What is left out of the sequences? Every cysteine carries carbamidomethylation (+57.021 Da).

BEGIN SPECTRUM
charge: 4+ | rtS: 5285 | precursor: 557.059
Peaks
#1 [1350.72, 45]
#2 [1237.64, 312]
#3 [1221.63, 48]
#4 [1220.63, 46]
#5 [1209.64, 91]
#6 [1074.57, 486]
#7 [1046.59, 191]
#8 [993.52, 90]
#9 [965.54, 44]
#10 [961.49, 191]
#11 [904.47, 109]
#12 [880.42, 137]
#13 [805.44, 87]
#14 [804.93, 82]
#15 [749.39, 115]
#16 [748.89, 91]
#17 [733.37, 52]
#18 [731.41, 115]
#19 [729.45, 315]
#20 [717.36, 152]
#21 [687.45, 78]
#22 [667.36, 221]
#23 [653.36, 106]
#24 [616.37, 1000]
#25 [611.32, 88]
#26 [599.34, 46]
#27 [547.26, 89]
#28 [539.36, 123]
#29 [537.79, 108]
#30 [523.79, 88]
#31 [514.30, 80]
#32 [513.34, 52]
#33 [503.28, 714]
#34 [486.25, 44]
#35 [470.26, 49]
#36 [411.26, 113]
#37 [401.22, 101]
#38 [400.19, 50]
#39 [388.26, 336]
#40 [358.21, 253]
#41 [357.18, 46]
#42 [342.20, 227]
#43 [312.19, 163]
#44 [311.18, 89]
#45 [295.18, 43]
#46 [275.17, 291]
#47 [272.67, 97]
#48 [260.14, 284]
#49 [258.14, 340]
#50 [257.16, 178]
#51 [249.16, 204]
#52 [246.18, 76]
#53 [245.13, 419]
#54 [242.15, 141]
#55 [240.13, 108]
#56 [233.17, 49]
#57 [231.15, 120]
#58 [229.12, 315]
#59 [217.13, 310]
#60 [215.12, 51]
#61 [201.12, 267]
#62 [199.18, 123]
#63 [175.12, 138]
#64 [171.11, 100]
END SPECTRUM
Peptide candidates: {"MKPFIFGARN[Deamidated]GIYIIDLQK": "95%"}
Species: Myxococcus xanthus | Neutral mass: 2224.207 Da | Residues the ladder does not order: M1-K2, P3-I5, G7-G11, Q18-K19
Assignments: y2-H2O (257.16), y2-NH3 (258.14), b2 (260.14), y2 (275.17), internal-IID (342.20), internal-DLQ (357.18), internal-PFI (358.21), y3 (388.26), internal-GARN[Deamidated] (400.19), internal-IDLQ (470.26), b4-H2O (486.25), y4 (503.28), b5-H2O (599.34), y5 (616.37), b12++ (667.36), y6 (729.45), y13++ (731.41), b13++ (748.89), b13++ 13C (749.39), y14++ (804.93), b14++ (805.44), b11 (1220.63), b11 13C (1221.63)

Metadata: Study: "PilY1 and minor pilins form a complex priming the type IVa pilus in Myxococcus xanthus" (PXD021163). The biological source of the sample is Myxococcus xanthus DK 1622. Recorded for this sample: strain: DK1622 derivative. The proteins underwent trypsin digestion. Instrument = Q Exactive.